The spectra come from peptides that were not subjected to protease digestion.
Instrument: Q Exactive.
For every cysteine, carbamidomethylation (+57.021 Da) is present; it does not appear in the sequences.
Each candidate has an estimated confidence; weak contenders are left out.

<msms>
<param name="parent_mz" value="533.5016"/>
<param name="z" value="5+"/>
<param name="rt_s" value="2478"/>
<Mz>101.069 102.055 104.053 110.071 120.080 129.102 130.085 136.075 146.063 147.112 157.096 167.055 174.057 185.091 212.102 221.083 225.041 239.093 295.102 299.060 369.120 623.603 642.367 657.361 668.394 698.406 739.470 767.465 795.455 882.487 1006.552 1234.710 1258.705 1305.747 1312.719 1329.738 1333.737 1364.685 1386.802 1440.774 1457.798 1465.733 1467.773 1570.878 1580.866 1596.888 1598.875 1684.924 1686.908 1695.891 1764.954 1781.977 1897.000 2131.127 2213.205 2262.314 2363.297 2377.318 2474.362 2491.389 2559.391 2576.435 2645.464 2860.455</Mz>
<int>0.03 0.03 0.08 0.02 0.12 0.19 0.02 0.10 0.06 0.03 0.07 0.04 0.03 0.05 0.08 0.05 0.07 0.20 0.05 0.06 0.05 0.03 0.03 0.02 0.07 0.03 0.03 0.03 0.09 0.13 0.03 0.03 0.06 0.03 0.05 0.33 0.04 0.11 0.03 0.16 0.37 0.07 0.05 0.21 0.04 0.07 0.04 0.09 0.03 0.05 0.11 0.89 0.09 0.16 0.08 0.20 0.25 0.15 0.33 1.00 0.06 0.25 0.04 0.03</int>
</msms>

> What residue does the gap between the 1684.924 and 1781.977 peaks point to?
The interval measures 97.053 and matches proline (P), residue mass 97.053.

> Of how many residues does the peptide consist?
It contains 23 residues.

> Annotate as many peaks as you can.
| m/z | ion |
|---|---|
| 147.112 | y1 +K |
| 1258.705 | y10 |
| 1329.738 | y11 +A |
| 1457.798 | y12 +Q |
| 1570.878 | y13 +I |
| 1684.924 | y14 +N |
| 1781.977 | y15 +P |
| 1897.000 | y16 +D |
| 2576.435 | y22 |
| 185.091 | b2 +SP |
| 668.394 | b6 |
| 767.465 | b7 +V |
| 882.487 | b8 +D |
| 129.102 | y1-H2O |
| 130.085 | y1-NH3 |
| 1312.719 | y11-NH3 |
| 1440.774 | y12-NH3 |
| 1764.954 | y15-NH3 |
| 2559.391 | y22-NH3 |
| 157.096 | a2 |
| 739.470 | a7 |
| 212.102 | int. PN |
| 101.069 | imm(Q) |
| 102.055 | imm(E) |

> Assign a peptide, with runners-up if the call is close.
SPLKLEVDPNIQAVRTQEKEQIK, 0.99